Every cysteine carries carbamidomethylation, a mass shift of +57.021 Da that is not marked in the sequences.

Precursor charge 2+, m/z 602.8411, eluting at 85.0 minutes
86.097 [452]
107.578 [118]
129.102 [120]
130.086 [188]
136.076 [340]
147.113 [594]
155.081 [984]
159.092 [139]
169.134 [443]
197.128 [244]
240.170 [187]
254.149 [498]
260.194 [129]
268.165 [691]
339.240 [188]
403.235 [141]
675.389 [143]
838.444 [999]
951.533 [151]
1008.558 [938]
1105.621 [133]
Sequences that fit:
1) VPGIYATGWIK 0.85
2) VPGLYATGWIK 0.15
I/L variants: identical fragment masses.
Formula: C59H89N13O14
Backbone bonds with an ion: 7 of 10
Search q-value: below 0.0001
Neutral mass: 1203.668 Da
Fragment ions, assuming the first: 86.097 -> immonium L/I; 129.102 -> y1-H2O; 130.086 -> y1-NH3; 136.076 -> immonium Y; 147.113 -> y1; 155.081 -> internal PG; 159.092 -> immonium W; 169.134 -> a2; 197.128 -> b2; 254.149 -> b3; 260.194 -> y2; 268.165 -> internal PGI; 675.389 -> y6; 838.444 -> y7; 951.533 -> y8; 1008.558 -> y9; 1105.621 -> y10

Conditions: Organism: Microbacterium sp. Conditions of this sample: strain: Viu2A. Proteolysis: trypsin. The instrument used was Q Exactive HF.